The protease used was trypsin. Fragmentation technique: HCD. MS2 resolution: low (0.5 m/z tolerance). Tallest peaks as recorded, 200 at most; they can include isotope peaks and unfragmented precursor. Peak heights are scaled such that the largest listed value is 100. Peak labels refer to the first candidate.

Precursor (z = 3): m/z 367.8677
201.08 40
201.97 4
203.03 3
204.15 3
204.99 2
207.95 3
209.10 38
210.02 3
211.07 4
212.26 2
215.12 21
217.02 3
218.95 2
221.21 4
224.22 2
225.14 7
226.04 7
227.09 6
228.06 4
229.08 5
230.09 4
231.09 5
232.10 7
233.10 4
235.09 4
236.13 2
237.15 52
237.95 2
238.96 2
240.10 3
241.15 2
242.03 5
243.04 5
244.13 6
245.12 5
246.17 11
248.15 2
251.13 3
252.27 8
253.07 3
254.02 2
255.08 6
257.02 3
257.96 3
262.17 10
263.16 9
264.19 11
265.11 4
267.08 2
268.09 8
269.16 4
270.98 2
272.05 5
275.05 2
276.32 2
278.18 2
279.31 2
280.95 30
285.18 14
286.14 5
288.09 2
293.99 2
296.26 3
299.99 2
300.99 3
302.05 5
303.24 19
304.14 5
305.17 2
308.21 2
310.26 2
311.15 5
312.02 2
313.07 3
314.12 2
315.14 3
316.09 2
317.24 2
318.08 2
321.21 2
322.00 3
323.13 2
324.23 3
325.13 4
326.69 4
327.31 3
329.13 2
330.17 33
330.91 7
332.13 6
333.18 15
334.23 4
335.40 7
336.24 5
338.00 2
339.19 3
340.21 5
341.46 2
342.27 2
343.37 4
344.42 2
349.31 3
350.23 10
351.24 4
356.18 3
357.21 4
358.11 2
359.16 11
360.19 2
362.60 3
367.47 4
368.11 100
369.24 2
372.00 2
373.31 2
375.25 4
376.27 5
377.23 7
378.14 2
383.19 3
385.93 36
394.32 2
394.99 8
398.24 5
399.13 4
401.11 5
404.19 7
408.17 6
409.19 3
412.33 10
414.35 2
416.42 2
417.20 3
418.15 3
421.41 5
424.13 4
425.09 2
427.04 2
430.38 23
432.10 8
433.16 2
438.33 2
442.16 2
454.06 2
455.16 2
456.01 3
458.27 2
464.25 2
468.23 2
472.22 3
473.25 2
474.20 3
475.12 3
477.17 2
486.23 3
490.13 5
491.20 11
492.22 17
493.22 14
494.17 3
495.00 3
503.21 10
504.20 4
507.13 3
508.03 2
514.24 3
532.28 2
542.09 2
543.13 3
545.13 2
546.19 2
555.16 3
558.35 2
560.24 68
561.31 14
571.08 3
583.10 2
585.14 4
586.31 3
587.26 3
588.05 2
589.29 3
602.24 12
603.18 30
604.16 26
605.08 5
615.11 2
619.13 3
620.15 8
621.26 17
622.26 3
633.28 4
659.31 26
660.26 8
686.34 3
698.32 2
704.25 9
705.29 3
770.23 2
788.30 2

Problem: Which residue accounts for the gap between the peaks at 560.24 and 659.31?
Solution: The step is 99.07; valine (V) has residue mass 99.07 and matches it.

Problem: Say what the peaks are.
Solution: {"303.24": "y2 +KR", "432.10": "y3 +E", "503.21": "y4 +A", "252.27": "y4²⁺", "560.24": "y5 +G", "280.95": "y5²⁺", "659.31": "y6 +V", "330.17": "y6²⁺", "394.99": "y7²⁺ +E", "430.38": "y8²⁺ +A", "285.18": "y2-H2O", "225.14": "b2-H2O", "215.12": "a2", "433.16": "y3+i", "504.20": "y4+i", "561.31": "y5+i", "660.26": "y6+i"}

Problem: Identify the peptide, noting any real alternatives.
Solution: {"EIAEVGAEKR": "99%"}

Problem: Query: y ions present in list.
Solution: y2, y3, y4, y5, y6, y7 and y8.

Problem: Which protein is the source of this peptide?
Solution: Penicillin-binding protein 1A/1B (ponA, P39793), residues 86 to 95.